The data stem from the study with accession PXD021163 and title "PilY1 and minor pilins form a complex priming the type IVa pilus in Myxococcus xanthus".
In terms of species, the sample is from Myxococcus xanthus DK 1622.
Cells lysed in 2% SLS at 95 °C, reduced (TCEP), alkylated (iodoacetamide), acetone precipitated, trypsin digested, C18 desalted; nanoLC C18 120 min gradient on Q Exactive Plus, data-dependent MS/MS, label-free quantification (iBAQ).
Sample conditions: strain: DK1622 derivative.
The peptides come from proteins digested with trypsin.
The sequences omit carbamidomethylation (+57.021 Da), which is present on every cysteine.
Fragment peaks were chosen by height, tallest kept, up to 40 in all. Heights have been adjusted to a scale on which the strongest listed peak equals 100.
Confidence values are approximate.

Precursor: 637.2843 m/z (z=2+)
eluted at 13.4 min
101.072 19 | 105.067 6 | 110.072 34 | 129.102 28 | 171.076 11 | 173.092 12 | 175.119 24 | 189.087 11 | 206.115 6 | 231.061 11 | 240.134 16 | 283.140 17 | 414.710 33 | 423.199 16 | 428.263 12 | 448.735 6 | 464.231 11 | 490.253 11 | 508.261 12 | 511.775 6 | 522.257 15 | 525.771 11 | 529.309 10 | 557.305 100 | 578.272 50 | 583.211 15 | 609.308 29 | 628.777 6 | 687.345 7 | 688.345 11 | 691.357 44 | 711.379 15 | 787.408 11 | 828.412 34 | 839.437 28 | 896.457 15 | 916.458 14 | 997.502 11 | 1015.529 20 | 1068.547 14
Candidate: DDSQHINAMSR - 0.99
Mods: none; Elemental formula: C49H80N18O20S; Calculated mass: 1272.5517 Da; Precursor error: +1.8 ppm; Explained intensity: 38%; Bonds covered: 6 of 10; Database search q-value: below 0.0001; From protein: Kynurenine 3-monooxygenase (kmo, Q1DDU6); Position in protein: 100-110; Species: Myxococcus xanthus; Neutral mass: 1272.554 Da
Assignments: 101.072 = immonium Q, 110.072 = immonium H, 175.119 = y1, 231.061 = b2, 414.710 = y7^2+, 464.231 = y4, 522.257 = y9^2+, 578.272 = y5, 583.211 = b5, 691.357 = y6, 828.412 = y7